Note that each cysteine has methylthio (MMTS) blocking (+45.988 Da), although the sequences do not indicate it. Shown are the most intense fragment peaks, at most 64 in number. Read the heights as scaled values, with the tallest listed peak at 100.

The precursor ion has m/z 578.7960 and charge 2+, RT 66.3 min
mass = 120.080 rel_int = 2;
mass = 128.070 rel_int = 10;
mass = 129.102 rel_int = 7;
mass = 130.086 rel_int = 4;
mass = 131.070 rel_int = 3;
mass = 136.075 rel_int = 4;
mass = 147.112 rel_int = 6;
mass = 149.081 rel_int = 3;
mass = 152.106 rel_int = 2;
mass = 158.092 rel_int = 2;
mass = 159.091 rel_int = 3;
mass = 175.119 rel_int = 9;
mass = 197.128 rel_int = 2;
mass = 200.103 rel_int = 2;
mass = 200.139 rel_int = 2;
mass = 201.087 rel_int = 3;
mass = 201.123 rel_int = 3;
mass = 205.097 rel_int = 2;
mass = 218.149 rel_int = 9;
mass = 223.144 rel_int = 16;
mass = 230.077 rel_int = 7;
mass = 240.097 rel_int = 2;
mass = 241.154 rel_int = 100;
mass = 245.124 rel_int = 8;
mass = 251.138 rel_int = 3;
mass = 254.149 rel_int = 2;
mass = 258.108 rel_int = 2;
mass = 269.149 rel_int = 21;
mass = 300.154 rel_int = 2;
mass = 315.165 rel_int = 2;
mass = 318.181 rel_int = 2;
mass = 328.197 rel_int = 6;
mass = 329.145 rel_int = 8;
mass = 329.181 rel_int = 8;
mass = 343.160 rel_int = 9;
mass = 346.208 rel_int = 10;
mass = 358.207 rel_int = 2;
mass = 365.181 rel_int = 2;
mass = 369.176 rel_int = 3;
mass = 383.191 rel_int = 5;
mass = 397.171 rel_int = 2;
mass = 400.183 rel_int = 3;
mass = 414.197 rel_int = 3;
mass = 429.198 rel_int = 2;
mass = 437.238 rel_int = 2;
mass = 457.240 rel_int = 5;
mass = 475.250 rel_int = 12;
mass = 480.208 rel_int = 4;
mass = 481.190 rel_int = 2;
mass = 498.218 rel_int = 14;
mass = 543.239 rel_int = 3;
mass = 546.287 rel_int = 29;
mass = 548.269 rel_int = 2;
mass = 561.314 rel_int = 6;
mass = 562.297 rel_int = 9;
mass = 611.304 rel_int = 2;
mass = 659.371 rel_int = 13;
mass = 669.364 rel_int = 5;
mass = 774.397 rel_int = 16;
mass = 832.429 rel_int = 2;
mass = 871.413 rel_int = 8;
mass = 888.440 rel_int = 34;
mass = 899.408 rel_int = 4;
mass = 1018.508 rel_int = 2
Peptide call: [+26.0157]-ELNDIAEQAK (prob. 0.85)
Modifications: an acetaldehyde adduct on the N-terminus; Bonds covered: 8 of 9
Peak annotations: a_1 at 128.070 | y_1-H2O at 129.102 | y_1-NH3 at 130.086 | y_1 at 147.112 | int. QA at 200.103 | y_2-H2O at 200.139 | int. AE at 201.087 | y_2-NH3 at 201.123 | y_2 at 218.149 | int. ND at 230.077 | int. EQ-H2O at 240.097 | a_2 at 241.154 | b_2-H2O at 251.138 | int. EQ at 258.108 | b_2 at 269.149 | int. DIA at 300.154 | y_3-H2O at 328.197 | int. AEQ at 329.145 | y_3-NH3 at 329.181 | int. LND at 343.160 | y_3 at 346.208 | b_3-H2O at 365.181 | b_3 at 383.191 | int. AEQA at 400.183 | int. NDIA at 414.197 | int. DIAE at 429.198 | y_4-H2O at 457.240 | y_4 at 475.250 | b_4-H2O at 480.208 | b_4-NH3 at 481.190 | b_4 at 498.218 | y_5 at 546.287 | b_5 at 611.304 | y_6 at 659.371 | y_7 at 774.397 | y_8-NH3 at 871.413 | y_8 at 888.440

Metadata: Sample species: Marchantia polymorpha. Proteolysis was carried out with trypsin. Run on Orbitrap Exploris 480, fragmented with HCD.